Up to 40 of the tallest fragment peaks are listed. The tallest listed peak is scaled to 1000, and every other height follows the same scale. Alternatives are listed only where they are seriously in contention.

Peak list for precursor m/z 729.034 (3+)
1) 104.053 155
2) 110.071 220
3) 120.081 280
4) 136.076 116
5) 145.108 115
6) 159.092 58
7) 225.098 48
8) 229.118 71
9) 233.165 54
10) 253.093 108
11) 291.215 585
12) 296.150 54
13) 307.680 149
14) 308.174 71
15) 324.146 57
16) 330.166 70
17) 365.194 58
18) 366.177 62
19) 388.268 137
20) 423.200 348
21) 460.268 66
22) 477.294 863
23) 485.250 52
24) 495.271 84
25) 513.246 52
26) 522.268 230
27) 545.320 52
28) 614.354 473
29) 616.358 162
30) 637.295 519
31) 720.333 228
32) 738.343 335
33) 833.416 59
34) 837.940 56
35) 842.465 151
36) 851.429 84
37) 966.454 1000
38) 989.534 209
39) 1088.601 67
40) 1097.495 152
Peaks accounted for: 291.215 y1 +K(itraq4); 477.294 y2 +W; 614.354 y3 +H; 307.680 y3(2+); 365.194 y4(2+) +D; 842.465 y5 +L; 989.534 y6 +F; 495.271 y6(2+); 1088.601 y7 +V; 308.174 b1 +(itraq4)-Y; 423.200 b2 +D; 522.268 b3 +V; 637.295 b4 +D; 738.343 b5 +T; 851.429 b6 +L; 966.454 b7 +D; 1097.495 b8 +M; 460.268 y2-NH3; 720.333 b5-H2O; 833.416 b6-H2O; 225.098 int. DH-CO; 229.118 int. LD; 253.093 int. DH; 296.150 int. HW-CO; 324.146 int. HW; 330.166 int. DTL; 366.177 int. LDH; 513.246 int. FLDH; 104.053 imm(M); 110.071 imm(H); 120.081 imm(F); 136.076 imm(Y); 159.092 imm(W); 145.108 tag ion
Best match: (itraq4)-YDVDTLDMVFLDHWK(itraq4)
ID confidence: 0.99
Calculated monoisotopic mass: 2184.0805 Da | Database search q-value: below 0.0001 | Protein: Catechol O-methyltransferase (Comt, O88587) | Species: Mus musculus | Observed mass: 2184.080 Da | Stretches of unproven order: none

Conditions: The sample is from Mus musculus. The sample: material: sperm; itraq mix: Cmtm4 knockout and wild type. Digestion of the proteins employed trypsin. MS used: Q Exactive.